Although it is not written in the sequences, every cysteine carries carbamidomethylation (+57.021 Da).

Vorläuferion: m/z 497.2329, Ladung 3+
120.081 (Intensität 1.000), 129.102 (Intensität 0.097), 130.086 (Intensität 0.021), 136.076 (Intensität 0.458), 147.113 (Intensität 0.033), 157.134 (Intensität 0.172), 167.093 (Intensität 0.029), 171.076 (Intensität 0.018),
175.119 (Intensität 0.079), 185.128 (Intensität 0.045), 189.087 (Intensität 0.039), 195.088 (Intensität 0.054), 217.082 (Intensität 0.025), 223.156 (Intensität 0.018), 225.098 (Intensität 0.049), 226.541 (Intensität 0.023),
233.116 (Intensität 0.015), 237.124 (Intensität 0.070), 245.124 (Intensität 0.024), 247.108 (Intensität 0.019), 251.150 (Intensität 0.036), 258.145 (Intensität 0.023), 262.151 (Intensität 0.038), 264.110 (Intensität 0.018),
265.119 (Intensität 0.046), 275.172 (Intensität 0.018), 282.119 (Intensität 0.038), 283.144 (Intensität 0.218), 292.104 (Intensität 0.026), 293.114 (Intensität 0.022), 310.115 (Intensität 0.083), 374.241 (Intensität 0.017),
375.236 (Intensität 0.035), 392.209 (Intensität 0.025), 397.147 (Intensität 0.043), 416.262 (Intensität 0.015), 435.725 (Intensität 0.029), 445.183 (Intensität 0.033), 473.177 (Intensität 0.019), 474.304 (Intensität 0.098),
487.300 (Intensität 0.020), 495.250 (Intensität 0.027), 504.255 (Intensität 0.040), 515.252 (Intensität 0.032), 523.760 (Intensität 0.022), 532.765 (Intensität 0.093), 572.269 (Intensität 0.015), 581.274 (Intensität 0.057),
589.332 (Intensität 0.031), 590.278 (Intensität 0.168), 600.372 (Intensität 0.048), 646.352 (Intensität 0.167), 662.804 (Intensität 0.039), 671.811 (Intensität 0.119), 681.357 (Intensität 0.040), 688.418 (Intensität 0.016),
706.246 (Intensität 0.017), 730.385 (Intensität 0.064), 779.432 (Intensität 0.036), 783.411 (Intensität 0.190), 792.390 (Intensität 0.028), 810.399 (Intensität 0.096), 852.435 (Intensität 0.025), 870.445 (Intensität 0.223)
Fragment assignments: 120.081 = imm F, 136.076 = imm Y, 870.445 = y8, 283.144 = a2, 783.411 = y7, 590.278 = y11²⁺, 646.352 = y6, 671.811 = y12²⁺, 474.304 = y4, 532.765 = y10²⁺, 310.115 = internal DGH, 175.119 = y1, 581.274 = y11-H2O²⁺, 195.088 = internal GH, 225.098 = internal HS, 397.147 = internal DGHS, 504.255 = y9²⁺, 662.804 = y12-H2O²⁺, 282.119 = internal GHS, 262.151 = y2, 375.236 = y3, 589.332 = y5, 435.725 = y8²⁺, 167.093 = internal GH-CO, 495.250 = y9-H2O²⁺, 392.209 = y7²⁺, 852.435 = y8-H2O, 245.124 = y2-NH3, 523.760 = y10-H2O²⁺, 473.177 = internal YDGH, 264.110 = internal GHS-H2O
Potential peptides:
  FYDGHSHGDVISR (prob. 99%)
Modified residues: none
Formula: C65H92N20O21
Calculated monoisotopic mass: 1488.6746 Da
Share of listed intensity explained: 74%
Cleavages seen: 12 of 12
Stretches of unproven order: none

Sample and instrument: Species: Fervidobacterium pennivorans DSM 9078. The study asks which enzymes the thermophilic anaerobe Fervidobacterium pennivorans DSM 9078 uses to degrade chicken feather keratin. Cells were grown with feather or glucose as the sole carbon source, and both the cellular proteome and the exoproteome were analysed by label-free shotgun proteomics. Sample details: strain: DSM 9078; genome: CP003260. Digest: trypsin. Data acquired on Orbitrap Exploris 480.